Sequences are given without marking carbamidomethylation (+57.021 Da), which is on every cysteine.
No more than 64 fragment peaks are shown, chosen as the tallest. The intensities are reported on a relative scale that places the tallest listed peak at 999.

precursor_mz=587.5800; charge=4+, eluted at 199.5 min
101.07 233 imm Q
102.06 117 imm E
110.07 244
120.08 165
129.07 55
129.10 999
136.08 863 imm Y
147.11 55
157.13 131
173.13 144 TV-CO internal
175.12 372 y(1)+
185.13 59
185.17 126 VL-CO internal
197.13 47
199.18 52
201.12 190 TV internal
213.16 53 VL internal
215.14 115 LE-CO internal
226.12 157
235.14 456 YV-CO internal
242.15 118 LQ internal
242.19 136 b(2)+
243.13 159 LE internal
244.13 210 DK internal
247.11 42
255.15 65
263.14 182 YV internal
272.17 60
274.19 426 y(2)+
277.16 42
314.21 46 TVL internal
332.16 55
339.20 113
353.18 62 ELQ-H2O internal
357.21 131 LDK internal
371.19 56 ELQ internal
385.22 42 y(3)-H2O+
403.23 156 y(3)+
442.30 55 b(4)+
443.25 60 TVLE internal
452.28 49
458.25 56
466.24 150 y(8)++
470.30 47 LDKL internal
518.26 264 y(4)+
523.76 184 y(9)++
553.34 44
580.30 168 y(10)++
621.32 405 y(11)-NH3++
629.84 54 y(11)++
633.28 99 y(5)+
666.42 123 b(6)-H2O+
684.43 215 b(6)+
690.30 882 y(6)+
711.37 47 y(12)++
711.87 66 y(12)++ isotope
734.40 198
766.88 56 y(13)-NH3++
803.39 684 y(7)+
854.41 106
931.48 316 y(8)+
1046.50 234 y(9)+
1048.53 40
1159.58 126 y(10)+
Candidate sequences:
#1 LKTVLELQYVLDKLGDDEVR as its M+1 isotope	90%
Elemental formula: C105H176N26O34
Monoisotopic mass: 2345.2842 Da
Explained intensity: 75%
Backbone bonds with an ion: 15 of 19
Neutral mass: 2346.291 Da (M+1 peak)
Order not fixed by the main ion series: L1-K2, T3-V4, L5-E6, L7-Q8

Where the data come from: Species of origin: Homo sapiens. Sample conditions: material: fibroblast cells; treatment: interleukin 1-beta; extract: nuclear protein fraction; method: data-dependent LC-MS/MS, Q Exactive, label-free. Cleavage enzyme: trypsin. Fragmented by HCD.